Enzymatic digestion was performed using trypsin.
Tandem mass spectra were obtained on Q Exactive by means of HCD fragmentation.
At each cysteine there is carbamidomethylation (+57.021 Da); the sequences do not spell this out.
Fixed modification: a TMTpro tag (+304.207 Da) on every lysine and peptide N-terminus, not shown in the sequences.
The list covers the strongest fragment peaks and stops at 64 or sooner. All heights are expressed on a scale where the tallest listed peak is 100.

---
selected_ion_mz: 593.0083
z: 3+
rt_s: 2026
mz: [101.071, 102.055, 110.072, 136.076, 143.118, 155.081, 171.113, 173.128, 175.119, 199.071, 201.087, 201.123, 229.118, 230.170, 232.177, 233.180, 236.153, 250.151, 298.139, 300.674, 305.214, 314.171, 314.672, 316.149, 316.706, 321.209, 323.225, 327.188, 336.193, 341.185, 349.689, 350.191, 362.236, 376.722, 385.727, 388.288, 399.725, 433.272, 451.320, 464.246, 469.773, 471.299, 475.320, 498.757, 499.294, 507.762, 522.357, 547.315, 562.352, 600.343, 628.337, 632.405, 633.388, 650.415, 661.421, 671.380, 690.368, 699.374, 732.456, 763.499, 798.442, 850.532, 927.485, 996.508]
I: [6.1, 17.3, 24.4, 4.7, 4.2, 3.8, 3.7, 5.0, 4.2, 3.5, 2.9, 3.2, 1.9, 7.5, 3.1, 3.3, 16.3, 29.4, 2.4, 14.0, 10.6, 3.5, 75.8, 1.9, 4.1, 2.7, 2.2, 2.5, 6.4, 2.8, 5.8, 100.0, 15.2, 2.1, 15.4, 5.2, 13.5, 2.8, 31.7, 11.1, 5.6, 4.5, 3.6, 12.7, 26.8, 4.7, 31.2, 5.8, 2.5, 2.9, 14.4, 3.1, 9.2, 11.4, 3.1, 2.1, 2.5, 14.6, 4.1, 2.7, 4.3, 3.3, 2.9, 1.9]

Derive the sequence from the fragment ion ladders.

The neutral mass of the precursor (m/z 593.0083, 3+) is 1776.003 Da.

In the y series, reading runs from the C-terminus and begins at water plus a proton (19.018):
y1 451.320: +432.302 = K(+304.21)
y2 522.357: +71.037 = A
y3 650.415: +128.058 = Q
y4 763.499: +113.084 = L/I
y5 850.532: +87.033 = S
Beyond the last y ion, up to the whole peptide (MH+): 926.48 = a gap, not read here

b ladder (N-terminus first), start = proton (1.007):
b1 362.236: +361.229 = G with the terminal +304.21
b2 499.294: +137.058 = H
b3 628.337: +129.043 = E
b4 699.374: +71.037 = A
b5 798.442: +99.068 = V
b6 927.485: +129.043 = E

The sequence assigned to this spectrum is GHEAVESLQAK, and its computed mass is 1776.003 Da. Caveat: nothing in these steps tells L from I.

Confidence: high
Fragment ions:
m/z 350.191: b4^2
m/z 314.672: b3^2
m/z 451.320: y1
m/z 522.357: y2
m/z 250.151: b2^2
m/z 499.294: b2
m/z 110.072: imm. H
m/z 102.055: imm. E
m/z 362.236: b1
m/z 699.374: b4
m/z 628.337: b3
m/z 399.725: b5^2
m/z 498.757: b7-18^2
m/z 650.415: y3
m/z 464.246: b6^2
m/z 305.214: tag ion
m/z 633.388: y3-17
m/z 101.071: imm. Q
m/z 173.128: int SL-28
m/z 507.762: b7^2
m/z 471.299: a2
m/z 798.442: b5
m/z 143.118: int AV-28
m/z 171.113: int AV
m/z 850.532: y5
m/z 201.123: int SL
m/z 632.405: y3-18
m/z 600.343: a3
m/z 927.485: b6
m/z 201.087: int EA
m/z 341.185: b4-18^2
m/z 763.499: y4
m/z 298.139: int VES-18
m/z 671.380: a4
m/z 229.118: int VE
m/z 996.508: b7-18
m/z 316.149: int VES